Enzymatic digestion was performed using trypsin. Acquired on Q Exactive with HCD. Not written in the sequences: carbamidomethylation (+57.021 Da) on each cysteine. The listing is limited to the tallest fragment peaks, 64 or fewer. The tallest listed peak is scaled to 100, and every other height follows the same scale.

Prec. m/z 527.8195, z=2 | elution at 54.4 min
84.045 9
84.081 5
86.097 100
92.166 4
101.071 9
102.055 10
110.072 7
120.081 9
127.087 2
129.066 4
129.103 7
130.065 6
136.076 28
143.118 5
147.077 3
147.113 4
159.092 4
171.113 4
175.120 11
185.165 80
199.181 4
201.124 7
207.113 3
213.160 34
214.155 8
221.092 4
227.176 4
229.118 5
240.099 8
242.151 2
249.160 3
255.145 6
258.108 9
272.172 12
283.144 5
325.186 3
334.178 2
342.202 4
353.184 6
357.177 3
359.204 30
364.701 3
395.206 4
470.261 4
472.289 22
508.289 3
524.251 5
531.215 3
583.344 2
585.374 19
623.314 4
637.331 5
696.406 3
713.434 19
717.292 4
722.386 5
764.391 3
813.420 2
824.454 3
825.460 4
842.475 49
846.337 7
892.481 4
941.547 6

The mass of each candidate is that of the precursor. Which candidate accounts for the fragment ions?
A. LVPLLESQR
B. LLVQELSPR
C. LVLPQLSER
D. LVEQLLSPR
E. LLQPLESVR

Answer: D

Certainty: confident, 99%
Marked peaks: 86.097: immonium L/I | 185.165: a2 | 842.475: y7 | 213.160: b2 | 359.204: y3 | 472.289: y4 | 585.374: y5 | 713.434: y6 | 272.172: y2 | 175.120: y1 | 102.055: immonium E | 101.071: immonium Q | 84.045: immonium E-18 | 258.108: int(EQ) | 240.099: int(EQ-18) | 214.155: int(QL-28) | 201.124: int(LS) | 941.547: y8 | 255.145: y2-17 | 229.118: int(VE) | 199.181: int(LL-28) | 470.261: b4 | 227.176: int(LL) | 342.202: b3 | 357.177: int(VEQ) | 696.406: y6-17 | 242.151: int(QL) | 583.344: b5